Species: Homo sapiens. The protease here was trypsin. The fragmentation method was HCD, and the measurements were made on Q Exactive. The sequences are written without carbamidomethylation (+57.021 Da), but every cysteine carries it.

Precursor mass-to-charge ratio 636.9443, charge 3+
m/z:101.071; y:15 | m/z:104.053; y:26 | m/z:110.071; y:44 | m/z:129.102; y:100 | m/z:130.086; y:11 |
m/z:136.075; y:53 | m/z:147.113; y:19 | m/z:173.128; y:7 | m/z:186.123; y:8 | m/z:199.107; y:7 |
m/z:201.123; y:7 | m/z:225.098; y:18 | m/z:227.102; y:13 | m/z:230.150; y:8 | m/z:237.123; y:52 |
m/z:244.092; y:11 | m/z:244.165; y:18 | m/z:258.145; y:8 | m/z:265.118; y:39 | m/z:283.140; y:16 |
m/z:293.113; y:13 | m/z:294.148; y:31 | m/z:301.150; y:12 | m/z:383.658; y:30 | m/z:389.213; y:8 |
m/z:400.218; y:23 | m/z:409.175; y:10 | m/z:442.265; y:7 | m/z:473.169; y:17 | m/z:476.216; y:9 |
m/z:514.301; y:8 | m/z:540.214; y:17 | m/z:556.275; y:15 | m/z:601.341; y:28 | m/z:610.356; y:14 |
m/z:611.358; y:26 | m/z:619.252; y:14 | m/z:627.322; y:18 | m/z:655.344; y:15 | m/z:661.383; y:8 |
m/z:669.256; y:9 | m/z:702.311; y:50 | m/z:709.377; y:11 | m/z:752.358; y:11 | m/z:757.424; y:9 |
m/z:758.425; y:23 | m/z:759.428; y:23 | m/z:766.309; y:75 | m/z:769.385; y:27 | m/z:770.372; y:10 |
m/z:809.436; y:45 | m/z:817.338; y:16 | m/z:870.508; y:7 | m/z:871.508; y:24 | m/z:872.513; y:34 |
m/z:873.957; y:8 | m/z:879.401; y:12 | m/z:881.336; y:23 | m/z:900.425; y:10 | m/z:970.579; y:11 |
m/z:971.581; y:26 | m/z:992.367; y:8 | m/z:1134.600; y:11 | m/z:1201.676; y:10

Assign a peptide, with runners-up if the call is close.
TYKYVNMQDPEMDM[Oxidation]K, 0.99

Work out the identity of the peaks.
147.113	y1+
294.148	y2+
409.175	y3+
540.214	y4+
669.256	y5+
766.309	y6+
383.658	y6++
881.336	y7+
265.118	b2+
556.275	b4+
655.344	b5+
769.385	b6+
900.425	b7+
129.102	y1-H2O+
130.086	y1-NH3+
230.150	y2-CH4SO+
476.216	y4-CH4SO+
702.311	y6-CH4SO+
817.338	y7-CH4SO+
992.367	y8-NH3+
752.358	b6-NH3+
237.123	a2+
473.169	internal DPEM
101.071	Q immonium
104.053	M immonium
136.075	Y immonium

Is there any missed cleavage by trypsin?
The enzyme failed to cut after K3, giving a count of 1.